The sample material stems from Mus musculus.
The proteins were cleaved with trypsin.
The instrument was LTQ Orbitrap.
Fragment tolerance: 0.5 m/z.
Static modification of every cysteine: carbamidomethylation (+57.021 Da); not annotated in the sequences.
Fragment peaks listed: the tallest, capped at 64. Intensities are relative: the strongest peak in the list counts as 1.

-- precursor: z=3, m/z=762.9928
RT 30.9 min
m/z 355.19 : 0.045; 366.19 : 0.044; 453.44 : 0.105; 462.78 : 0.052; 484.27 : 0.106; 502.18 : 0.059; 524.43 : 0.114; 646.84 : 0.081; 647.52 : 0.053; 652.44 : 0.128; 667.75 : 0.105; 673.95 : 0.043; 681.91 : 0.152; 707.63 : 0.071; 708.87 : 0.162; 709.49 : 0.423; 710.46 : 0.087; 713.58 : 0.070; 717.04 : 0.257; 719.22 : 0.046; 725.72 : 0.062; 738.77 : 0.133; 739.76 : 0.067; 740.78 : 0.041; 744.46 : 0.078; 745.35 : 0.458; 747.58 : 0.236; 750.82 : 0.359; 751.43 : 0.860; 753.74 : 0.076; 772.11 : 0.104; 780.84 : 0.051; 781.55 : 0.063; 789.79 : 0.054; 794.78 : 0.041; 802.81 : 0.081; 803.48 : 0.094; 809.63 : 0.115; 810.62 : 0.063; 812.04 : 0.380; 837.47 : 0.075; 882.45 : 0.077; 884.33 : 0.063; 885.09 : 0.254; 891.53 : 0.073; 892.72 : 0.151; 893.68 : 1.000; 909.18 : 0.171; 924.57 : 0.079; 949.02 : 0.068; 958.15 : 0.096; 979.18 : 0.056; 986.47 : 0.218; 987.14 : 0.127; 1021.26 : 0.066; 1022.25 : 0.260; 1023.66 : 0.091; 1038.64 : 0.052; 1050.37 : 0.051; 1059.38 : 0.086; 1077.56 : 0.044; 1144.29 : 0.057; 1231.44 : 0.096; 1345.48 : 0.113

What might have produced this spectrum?
EDAGEYECHASNSQGQASAAAK(+6)
Confidence: 99%
Close rivals: none in contention

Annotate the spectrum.
366.19 [y4] | 453.44 [y5] | 484.27 [b5-H2O] | 502.18 [b5] | 524.43 [y6] | 652.44 [y7] | 667.75 [y14(2+)] | 681.91 [y20(3+)] | 709.49 [y8] | 710.46 [y8 13C] | 717.04 [b13-H2O(2+)] | 747.58 [y15(2+)] | 780.84 [b14-H2O(2+)] | 789.79 [b14(2+)] | 809.63 [b15-H2O(2+)] | 812.04 [y16(2+)] | 837.47 [y9] | 882.45 [b16(2+)] | 893.68 [y17(2+)] | 909.18 [b17-H2O(2+)] | 924.57 [y10] | 949.02 [y18-H2O(2+)] | 958.15 [y18(2+)] | 986.47 [y19(2+)] | 1022.25 [y20(2+)] | 1023.66 [b20-H2O(2+)] | 1038.64 [y11] | 1231.44 [b11-H2O] | 1345.48 [b12-H2O]

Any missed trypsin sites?
Missed cleavages: none.